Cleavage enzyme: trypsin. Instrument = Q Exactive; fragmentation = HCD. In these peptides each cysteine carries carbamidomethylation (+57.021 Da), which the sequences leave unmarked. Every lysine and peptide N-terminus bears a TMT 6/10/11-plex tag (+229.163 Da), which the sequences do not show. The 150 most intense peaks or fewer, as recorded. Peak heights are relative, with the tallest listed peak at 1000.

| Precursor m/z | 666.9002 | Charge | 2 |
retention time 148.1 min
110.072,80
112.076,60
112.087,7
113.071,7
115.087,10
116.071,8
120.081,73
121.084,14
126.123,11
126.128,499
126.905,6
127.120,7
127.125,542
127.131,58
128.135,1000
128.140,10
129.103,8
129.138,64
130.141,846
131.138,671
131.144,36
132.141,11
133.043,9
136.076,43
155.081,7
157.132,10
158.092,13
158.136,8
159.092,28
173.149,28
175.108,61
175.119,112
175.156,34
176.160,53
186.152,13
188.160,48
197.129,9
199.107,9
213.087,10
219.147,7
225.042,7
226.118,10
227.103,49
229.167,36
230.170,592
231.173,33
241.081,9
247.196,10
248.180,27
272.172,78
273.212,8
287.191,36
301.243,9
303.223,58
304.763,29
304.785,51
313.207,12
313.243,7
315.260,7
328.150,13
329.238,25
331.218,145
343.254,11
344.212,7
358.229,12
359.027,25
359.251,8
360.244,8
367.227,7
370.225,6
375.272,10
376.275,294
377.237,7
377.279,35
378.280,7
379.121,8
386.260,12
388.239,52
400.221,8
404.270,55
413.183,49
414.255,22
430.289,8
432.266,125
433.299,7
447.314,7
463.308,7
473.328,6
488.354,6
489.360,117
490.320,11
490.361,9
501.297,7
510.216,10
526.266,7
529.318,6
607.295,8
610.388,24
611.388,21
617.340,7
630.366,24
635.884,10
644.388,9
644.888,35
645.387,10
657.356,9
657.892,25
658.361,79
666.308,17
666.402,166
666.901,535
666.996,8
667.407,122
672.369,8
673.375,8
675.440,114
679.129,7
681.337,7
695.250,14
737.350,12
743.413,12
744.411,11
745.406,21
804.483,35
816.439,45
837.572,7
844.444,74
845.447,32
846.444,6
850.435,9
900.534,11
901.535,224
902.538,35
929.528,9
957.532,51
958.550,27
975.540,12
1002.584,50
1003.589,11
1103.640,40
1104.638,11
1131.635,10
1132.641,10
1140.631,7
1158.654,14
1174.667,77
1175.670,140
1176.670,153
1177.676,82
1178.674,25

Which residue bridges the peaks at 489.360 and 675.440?
Difference 186.080, in line with tryptophan (W) (residue mass 186.079).

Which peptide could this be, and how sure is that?
TTPEWIK
Assignment confidence: 0.99
Competing matches: none in contention

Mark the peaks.
126.123 -> tag reporter, 126.128 -> tag reporter, 127.120 -> tag reporter, 127.125 -> tag reporter, 127.131 -> tag reporter, 128.135 -> tag reporter, 128.140 -> tag reporter, 129.138 -> tag reporter, 130.141 -> tag reporter, 131.138 -> tag reporter, 131.144 -> tag reporter, 132.141 -> tag reporter iso1, 159.092 -> W immonium, 230.170 -> whole tag, 231.173 -> whole tag iso1, 303.223 -> a1, 328.150 -> internal TPE, 331.218 -> b1, 359.251 -> y1-NH3, 376.275 -> y1, 377.279 -> y1 iso1, 378.280 -> y1 iso2, 404.270 -> a2, 413.183 -> internal PEW, 414.255 -> b2-H2O, 432.266 -> b2, 489.360 -> y2, 490.361 -> y2 iso1, 526.266 -> internal PEWI, 529.318 -> b3, 630.366 -> a4, 657.892 -> parent-H2O 2+, 658.361 -> b4, 666.901 -> parent 2+, 667.407 -> parent 2+ iso1, 675.440 -> y3, 804.483 -> y4, 844.444 -> b5, 845.447 -> b5 iso1, 846.444 -> b5 iso2, 901.535 -> y5, 902.538 -> y5 iso1, 929.528 -> a6, 957.532 -> b6, 1002.584 -> y6, 1003.589 -> y6 iso1

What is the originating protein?
Sodium/potassium-transporting ATPase subunit alpha (A0A2H5BFD5), residues 88 to 94.

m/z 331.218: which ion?
That's b1 at m/z 331.218, in other words the first residue (T), charge 1+.

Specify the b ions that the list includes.
b1, b2, b3, b4, b5 and b6.